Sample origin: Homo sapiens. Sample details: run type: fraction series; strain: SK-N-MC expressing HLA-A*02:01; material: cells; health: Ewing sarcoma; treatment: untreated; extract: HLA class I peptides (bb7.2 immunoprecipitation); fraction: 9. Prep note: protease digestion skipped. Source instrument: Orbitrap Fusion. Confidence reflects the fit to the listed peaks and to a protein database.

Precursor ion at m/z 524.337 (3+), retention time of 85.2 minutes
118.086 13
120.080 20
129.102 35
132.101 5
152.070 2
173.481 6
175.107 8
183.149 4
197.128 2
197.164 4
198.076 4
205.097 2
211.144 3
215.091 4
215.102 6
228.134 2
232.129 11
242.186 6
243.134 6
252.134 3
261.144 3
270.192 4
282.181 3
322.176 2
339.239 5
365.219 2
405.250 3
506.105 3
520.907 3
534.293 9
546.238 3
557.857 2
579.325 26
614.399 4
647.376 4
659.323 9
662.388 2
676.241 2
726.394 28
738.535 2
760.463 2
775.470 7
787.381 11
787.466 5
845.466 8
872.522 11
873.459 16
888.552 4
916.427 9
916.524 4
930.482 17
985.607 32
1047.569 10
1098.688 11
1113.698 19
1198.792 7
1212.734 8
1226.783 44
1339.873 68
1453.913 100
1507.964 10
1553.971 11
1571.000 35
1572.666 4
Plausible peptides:
  KIPLKPPPLELLNV: 90%
Modified residues: none
Molecular formula: C76H131N17O18
Calculated mass: 1569.9858 Da
Protein: Nucleoporin NUP42 (NUP42, O15504)
Location: 410-423
Measured neutral mass: 1569.989 Da
Annotated peaks: 118.086 is y1 | 215.102 is y2-NH3 | 232.129 is y2 | 242.186 is b2 | 339.239 is b3 | 405.250 is internal PPPL | 534.293 is internal PPPLE | 647.376 is internal PPPLEL | 1113.698 is b10 | 1198.792 is a11 | 1226.783 is b11 | 1339.873 is b12 | 1453.913 is b13 | 1571.000 is precursor
Further peaks fit a co-eluting peptide: RLPPDFFGV/2 at m/z 524.29, with 175.107 is y2 | 270.192 is b2 | 322.176 is y3 | 579.325 is b5 | 726.394 is b6 | 873.459 is b7 | 930.482 is b8